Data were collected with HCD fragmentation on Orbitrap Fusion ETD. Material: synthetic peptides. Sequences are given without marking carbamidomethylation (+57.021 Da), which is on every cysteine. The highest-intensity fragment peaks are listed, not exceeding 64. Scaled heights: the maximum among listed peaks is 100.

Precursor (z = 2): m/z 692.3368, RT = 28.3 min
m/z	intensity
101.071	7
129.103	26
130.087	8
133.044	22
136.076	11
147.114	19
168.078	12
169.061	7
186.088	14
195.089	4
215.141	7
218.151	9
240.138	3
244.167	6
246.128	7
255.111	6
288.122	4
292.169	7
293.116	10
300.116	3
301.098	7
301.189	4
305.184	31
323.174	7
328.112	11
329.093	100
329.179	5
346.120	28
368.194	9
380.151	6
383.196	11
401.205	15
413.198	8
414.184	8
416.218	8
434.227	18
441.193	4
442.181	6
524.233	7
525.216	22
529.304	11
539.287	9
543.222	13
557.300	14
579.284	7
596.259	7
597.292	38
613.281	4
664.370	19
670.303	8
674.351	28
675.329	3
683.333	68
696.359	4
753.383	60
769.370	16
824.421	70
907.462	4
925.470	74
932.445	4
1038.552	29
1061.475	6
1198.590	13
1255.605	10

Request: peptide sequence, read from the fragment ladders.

The precursor's neutral mass is 1382.659 Da, given m/z 692.3368 and charge 2+.

y series (read from the C-terminus; start 19.018, water plus a proton):
y1 147.114: +128.096 = K
y2 218.151: +71.037 = A
y3 305.184: +87.033 = S
y4 434.227: +129.043 = E
y5 597.292: +163.065 = Y
y6 696.359: +99.067 = V
y7 753.383: +57.024 = G
y8 824.421: +71.038 = A
y9 925.470: +101.049 = T
y10 1038.552: +113.082 = L/I
y11 1198.590: +160.038 = C(+57.02)
y12 1255.605: +57.015 = G
Remaining mass between the last y ion and MH+: 128.06 = Q

Reading the b ions from the N-terminus, with a proton (1.007) as the start:
b2 186.088: +185.081 = perhaps A + N, or G + Q (order unknown)
b3 346.120: +160.032 = C(+57.02)

Sequence matched: QGCLTAGVYESAK (theoretical mass 1382.650 Da). Telling L from I takes more than these masses.

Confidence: firm, 99%
Fragment matches: {"y1": 147.114, "y2": 218.151, "y3": 305.184, "y4": 434.227, "y5": 597.292, "y6": 696.359, "y7": 753.383, "y8": 824.421, "y9": 925.470, "y10": 1038.552, "y11": 1198.590, "y12": 1255.605, "b2": 186.088, "b3": 346.120, "y1-H2O": 129.103, "y1-NH3": 130.087, "y4-H2O": 416.218, "y5-H2O": 579.284, "y7-H2O++": 368.194, "y9-H2O": 907.462, "b2-H2O": 168.078, "b2-NH3": 169.061, "b3-H2O": 328.112, "b3-NH3": 329.093, "b4-H2O": 441.193, "b4-NH3": 442.181, "b5-NH3": 543.222, "b6-H2O": 613.281, "b7-H2O": 670.303, "b8-H2O": 769.370, "b9-H2O": 932.445, "b10-H2O": 1061.475, "a1": 101.071, "parent-H2O++": 683.333, "int. LT": 215.141, "int. ESA": 288.122, "int. YE": 293.116, "int. TAGV": 329.179, "int. YES": 380.151, "Imm-C(cam)": 133.044, "Imm-Y": 136.076}